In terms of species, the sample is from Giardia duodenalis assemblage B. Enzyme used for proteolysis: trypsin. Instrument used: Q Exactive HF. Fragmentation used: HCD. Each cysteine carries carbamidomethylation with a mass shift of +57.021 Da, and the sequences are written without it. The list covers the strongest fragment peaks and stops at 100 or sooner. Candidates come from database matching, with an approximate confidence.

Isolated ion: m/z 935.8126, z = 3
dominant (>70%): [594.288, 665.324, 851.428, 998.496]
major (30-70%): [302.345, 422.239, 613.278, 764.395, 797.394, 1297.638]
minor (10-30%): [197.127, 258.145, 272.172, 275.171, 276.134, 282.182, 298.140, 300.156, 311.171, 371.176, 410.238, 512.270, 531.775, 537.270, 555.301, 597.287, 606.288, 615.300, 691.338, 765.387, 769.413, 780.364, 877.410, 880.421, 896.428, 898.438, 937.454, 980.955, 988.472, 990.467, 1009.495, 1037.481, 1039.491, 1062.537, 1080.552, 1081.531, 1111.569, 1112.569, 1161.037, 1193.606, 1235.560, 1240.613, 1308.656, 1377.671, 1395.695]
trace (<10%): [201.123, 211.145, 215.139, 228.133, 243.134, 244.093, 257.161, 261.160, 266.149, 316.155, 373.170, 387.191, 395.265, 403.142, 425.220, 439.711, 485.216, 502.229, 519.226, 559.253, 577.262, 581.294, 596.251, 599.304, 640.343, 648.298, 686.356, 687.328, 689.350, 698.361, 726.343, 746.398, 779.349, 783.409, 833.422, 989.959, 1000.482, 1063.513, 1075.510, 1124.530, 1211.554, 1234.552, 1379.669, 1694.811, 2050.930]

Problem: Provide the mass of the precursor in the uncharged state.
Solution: The m/z less the proton mass (1.00728), all multiplied by 3, is 2804.416 Da.

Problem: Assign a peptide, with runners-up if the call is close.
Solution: ALPLCNQPSVLDSLGEIFSVAGDFQK, almost certain

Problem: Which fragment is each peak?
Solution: y2 +QK at 275.17, y3 +F at 422.24, y4 +D at 537.27, y5 +G at 594.29, y6 +A at 665.32, y7 +V at 764.40, y8 +S at 851.43, y9 +F at 998.50, y10 +I at 1111.57, y11 +E at 1240.61, y12 +G at 1297.64, b3 +ALP at 282.18, b4 +L at 395.27, b5 +C at 555.30, b7 +NQ at 797.39, b10 +PSV at 1080.55, b12 +LD at 1308.66, b13 +S at 1395.70, y2-H2O at 257.16, y2-NH3 at 258.15, y5-NH3 at 577.26, y6-NH3 at 648.30, y8-H2O at 833.42, b7-NH3 at 780.36, b10-H2O at 1062.54, b10-NH3 at 1063.51, b13-H2O at 1377.67, SL internal at 201.12, LP internal at 211.15, EI-CO internal at 215.14, VAG internal at 228.13, EI internal at 243.13, AGD internal at 244.09, IF internal at 261.16, FQ internal at 276.13, LGE internal at 300.16, PLC internal at 371.18, DSLG internal at 373.17, CNQ internal at 403.14, PLCN internal at 485.22, PSVLD internal at 512.27, PSVLDS internal at 599.30, PLCNQ internal at 613.28, y10 iso1 at 1112.57

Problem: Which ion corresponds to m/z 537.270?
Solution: m/z 537.270, ion y4, the last 4 residues (DFQK), charge 1+.

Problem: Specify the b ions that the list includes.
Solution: b3, b4, b5, b7, b10, b12 and b13.

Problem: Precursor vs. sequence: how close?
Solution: The theoretical m/z is 935.8091, which gives an error of +3.7 ppm.